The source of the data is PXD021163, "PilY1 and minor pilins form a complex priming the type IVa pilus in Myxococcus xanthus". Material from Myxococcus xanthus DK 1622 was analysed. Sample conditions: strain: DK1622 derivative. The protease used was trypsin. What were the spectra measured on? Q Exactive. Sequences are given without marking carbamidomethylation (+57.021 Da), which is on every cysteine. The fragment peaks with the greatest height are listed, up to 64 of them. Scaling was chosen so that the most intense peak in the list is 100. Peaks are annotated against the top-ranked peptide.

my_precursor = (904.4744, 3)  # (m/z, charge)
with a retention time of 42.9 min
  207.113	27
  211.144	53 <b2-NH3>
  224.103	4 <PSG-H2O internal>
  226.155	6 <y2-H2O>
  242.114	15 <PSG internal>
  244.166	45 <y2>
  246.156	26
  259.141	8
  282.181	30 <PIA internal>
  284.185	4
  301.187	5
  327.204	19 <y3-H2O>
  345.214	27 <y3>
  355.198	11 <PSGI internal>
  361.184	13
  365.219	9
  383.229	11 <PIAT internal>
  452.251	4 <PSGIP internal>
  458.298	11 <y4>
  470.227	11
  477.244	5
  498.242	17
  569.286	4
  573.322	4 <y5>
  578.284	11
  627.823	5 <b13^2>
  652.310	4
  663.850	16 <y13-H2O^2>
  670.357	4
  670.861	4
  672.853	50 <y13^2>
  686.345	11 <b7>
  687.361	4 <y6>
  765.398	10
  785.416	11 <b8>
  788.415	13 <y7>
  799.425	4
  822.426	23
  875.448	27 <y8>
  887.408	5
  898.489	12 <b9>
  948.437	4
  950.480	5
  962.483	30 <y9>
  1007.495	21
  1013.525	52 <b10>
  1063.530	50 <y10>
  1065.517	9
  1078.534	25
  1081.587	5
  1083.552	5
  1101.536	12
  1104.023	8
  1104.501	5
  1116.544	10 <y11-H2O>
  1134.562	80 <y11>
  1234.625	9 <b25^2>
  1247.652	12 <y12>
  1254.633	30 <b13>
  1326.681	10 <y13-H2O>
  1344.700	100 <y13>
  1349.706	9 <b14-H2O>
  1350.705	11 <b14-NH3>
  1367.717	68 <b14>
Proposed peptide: VKDGTANVLDPSGIPIATSSTNDITPK - secure, 99%
PTMs: none
Calculated mass: 2710.4025 Da
Precursor error: -0.4 ppm
Matched intensity: 74%
Bonds covered: 17 of 26
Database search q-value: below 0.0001
Probable co-eluting peptide: AYGGGVFFQEGSNYGVAGQGPAVHDAR, 3+, precursor 904.42. Ions: y2 (246.156), y3 (361.184), y4 (498.242), b7 (652.310), y7 (765.398), y8 (822.426), y9 (950.480), y10 (1007.495), y11 (1078.534)